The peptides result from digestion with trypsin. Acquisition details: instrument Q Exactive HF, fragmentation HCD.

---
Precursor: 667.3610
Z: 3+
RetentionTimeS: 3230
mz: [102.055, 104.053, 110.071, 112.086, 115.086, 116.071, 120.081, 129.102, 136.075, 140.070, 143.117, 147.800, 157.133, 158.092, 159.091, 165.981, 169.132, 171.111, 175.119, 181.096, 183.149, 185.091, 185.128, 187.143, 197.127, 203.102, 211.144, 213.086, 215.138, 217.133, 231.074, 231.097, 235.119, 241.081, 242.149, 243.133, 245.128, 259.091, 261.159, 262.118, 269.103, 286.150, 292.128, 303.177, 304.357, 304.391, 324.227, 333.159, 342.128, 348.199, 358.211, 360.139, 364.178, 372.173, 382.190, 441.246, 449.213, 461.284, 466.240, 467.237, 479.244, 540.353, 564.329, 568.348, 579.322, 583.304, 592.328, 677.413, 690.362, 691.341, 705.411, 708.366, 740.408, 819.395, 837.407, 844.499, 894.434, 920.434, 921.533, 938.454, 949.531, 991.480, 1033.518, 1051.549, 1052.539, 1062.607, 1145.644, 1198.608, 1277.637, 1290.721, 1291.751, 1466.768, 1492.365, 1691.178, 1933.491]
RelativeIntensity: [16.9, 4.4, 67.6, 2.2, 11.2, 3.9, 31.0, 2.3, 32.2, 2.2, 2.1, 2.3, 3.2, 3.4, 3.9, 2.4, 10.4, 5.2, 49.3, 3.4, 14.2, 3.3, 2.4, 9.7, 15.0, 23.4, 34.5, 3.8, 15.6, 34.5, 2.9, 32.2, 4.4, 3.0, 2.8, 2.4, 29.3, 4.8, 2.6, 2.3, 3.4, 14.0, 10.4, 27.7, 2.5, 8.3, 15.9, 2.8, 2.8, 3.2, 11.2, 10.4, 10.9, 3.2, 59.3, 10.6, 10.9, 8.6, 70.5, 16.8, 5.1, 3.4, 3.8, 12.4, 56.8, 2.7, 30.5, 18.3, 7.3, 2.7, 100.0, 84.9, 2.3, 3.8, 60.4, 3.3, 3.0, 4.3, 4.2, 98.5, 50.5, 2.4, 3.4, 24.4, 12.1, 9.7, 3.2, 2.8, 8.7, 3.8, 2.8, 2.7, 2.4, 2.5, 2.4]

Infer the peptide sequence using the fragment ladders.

Converting the precursor at m/z 667.3610 (3+) to neutral mass gives 1999.061 Da.

Series: y; read from: C-terminus; start: water plus a proton (19.018):
y1 175.119: +156.101 = R
y2 303.177: +128.058 = Q
y3 466.240: +163.063 = Y
y4 579.322: +113.082 = L/I
y5 708.366: +129.044 = E
y6 837.407: +129.041 = E
y7 938.454: +101.047 = T
y8 1051.549: +113.095 = L/I
y9 1198.608: +147.059 = F
Step from the final y ion to the whole peptide (MH+): 801.46 = a stretch that the mass alone does not identify

b series, read from the N-terminus, starting from a proton (1.007):
b ion 382.190: +381.183 = a stretch that the mass alone does not identify
b ion 479.244: +97.054 = P
b ion 592.328: +113.084 = L/I
b ion 705.411: +113.083 = L/I
b ion 949.531: +244.120 = a gap that could be F + P, or L/I + M
b ion 1062.607: +113.076 = L/I

Between the cleavages of b 705.411 and y 1198.608, by the precursor mass: 97.06 = P

Result: [gap 381.183]PLLPFLTEELYQR, incomplete where a mass is shown. I and L are not distinguished.

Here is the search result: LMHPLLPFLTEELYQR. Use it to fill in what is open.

381.183: LMH, 381.183 by calculation
Total: 1999.060 Da calculated, 1999.061 Da from the precursor.

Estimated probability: 0.99
Labelled peaks: b6 at 705.41, y7 at 938.45, y5 at 708.37, y3 at 466.24, imm(H) at 110.07, y6 at 837.41, b3 at 382.19, y4 at 579.32, b8 at 949.53, y1 at 175.12, int(PL) at 211.14, int(PF-CO) at 217.13, int(TE) at 231.10, imm(Y) at 136.08, imm(F) at 120.08, b5 at 592.33, int(PF) at 245.13, y2 at 303.18, y8 at 1051.55, int(TE-CO) at 203.10, a6 at 677.41, imm(E) at 102.06, int(PLL) at 324.23, int(LT) at 215.14, int(LT-H2O) at 197.13, int(PL-CO) at 183.15, y2-NH3 at 286.15, int(PLLPF) at 568.35, int(LPF) at 358.21, b3-H2O at 364.18, y3-NH3 at 449.21, int(YQ) at 292.13, int(TEE) at 360.14, b9 at 1062.61, int(LT-CO) at 187.14, int(HPLL) at 461.28, y5-H2O at 690.36, b4 at 479.24, int(EE) at 259.09, imm(M) at 104.05, int(HP) at 235.12, a8 at 921.53, int(TE-H2O) at 213.09, a5 at 564.33, y6-H2O at 819.40, y1-NH3 at 158.09, int(EEL) at 372.17, b10-H2O at 1145.64, int(EE-H2O) at 241.08, y9 at 1198.61, int(TEE-H2O) at 342.13, y5-NH3 at 691.34, int(FL) at 261.16, int(EL) at 243.13, imm(R-NH3) at 112.09